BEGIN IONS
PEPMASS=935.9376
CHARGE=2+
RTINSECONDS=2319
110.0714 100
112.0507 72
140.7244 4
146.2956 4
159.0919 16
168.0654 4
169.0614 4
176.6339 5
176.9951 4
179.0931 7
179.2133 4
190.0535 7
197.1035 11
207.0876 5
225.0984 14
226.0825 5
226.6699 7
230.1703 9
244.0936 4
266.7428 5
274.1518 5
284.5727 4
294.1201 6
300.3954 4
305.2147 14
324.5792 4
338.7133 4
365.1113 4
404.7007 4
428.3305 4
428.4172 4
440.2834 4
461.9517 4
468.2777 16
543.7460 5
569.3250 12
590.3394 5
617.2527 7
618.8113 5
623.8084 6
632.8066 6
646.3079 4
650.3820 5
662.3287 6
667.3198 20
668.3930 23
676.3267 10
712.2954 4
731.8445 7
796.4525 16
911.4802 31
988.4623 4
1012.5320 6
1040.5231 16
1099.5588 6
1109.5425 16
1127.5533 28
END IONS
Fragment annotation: immonium H = 110.0714, immonium W = 159.0919, SH-CO internal = 197.1035, SH-H2O internal = 207.0876, SH internal = 225.0984, QD internal = 244.0936, cleaved tag = 305.2147, a1+ = 440.2834, b1+ = 468.2777, b2+ = 569.3250, b8-H2O++ = 623.8084, b8++ = 632.8066, b3-H2O+ = 650.3820, b9-H2O++ = 667.3198, b3+ = 668.3930, b9++ = 676.3267, b10-H2O++ = 731.8445, b4+ = 796.4525, b5+ = 911.4802, a6+ = 1012.5320, b6+ = 1040.5231, a7+ = 1099.5588, b7-H2O+ = 1109.5425, b7+ = 1127.5533
Best match: (tmtpro)-YTVQDESHSEWVS 0.99
Modifications: a TMTpro tag on the N-terminus
Formula: C76[13C]7H120N18[15N]2O29
Calculated mass: 1869.8706 Da
Matched intensity: 63%
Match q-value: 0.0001
Species: Homo sapiens

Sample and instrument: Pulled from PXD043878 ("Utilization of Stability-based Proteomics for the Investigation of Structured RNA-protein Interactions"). The sample was prepared from Homo sapiens. Conditions of this sample: strain: LNCaP; material: nuclear lysate. The protease here was trypsin. Mass spectrometer Orbitrap Exploris 480, fragmentation HCD.